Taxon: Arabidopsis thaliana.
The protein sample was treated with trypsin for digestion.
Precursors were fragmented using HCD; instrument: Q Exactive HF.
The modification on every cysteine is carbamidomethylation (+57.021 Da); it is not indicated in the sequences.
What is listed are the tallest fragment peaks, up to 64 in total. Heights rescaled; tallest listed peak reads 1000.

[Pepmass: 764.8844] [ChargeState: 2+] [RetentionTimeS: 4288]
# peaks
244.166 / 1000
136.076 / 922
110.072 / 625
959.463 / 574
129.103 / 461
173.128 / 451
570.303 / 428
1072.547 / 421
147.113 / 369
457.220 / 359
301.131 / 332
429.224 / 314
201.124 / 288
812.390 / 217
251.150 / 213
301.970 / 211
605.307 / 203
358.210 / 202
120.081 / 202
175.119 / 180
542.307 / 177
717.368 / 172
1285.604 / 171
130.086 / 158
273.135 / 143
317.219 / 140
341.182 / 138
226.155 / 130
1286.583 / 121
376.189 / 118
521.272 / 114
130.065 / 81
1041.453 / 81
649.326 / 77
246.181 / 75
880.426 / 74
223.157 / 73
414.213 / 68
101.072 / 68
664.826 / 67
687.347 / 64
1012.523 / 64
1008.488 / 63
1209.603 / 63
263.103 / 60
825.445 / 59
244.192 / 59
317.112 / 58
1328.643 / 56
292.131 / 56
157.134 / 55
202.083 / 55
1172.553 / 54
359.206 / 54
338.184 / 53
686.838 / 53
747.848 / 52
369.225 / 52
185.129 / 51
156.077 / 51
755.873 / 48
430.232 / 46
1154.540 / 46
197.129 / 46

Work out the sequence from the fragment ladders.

Precursor m/z 764.8844, charge 2+, neutral mass 1527.754 Da.

y-ion series, C-terminus onward, starting at 19.018 (water plus a proton):
y1 147.113: +128.095 = K
y2 244.166: +97.053 = P
y3 358.210: +114.044 = N
y4 521.272: +163.062 = Y
y5 649.326: +128.054 = Q
y6 812.390: +163.064 = Y
y7 959.463: +147.073 = F
y8 1072.547: +113.084 = L/I
y9 1209.603: +137.056 = H
Final y -> MH+: 319.16 = possibly R + Y (order not shown)

Starting from a proton (1.007), the b series reads from the N-terminus:
b 457.220: +456.213 = unidentified residues
b 570.303: +113.083 = L/I
b 717.368: +147.065 = F
b 880.426: +163.058 = Y
b 1008.488: +128.062 = Q
b 1285.604: +277.116 = possibly N + Y (order not shown)
Last b ion to MH+ minus water: 225.15 = possibly K + P (order not shown)

Sequence with mass gaps: (319.16 Da)HLFYQYNPK. L is written for L/I.

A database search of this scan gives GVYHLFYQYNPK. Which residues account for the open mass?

319.16 Da is GVY, whose residues add up to 319.153.
Total: 1527.751 Da calculated, 1527.754 Da from the precursor.

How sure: high, 99%
What each peak is: y1 +K 147.113, y2 +P 244.166, y3 +N 358.210, y4 +Y 521.272, y5 +Q 649.326, y6 +Y 812.390, y7 +F 959.463, y8 +L 1072.547, y9 +H 1209.603, y9^2 605.307, y10^2 +Y 686.838, b4 457.220, b5 +L 570.303, b6 +F 717.368, b7 +Y 880.426, b8 +Q 1008.488, b10 +YN 1285.604, y1-NH3 130.086, y2-H2O 226.155, y3-NH3 341.182, b9-NH3 1154.540, a2 129.103, a4 429.224, a5 542.307, prec-H2O^2 755.873, int. HL-CO 223.157, int. HL 251.150, int. YH-CO 273.135, int. YQ 292.131, int. YH 301.131, int. YHL 414.213, immonium Q 101.072, immonium H 110.072, immonium F 120.081, immonium Y 136.076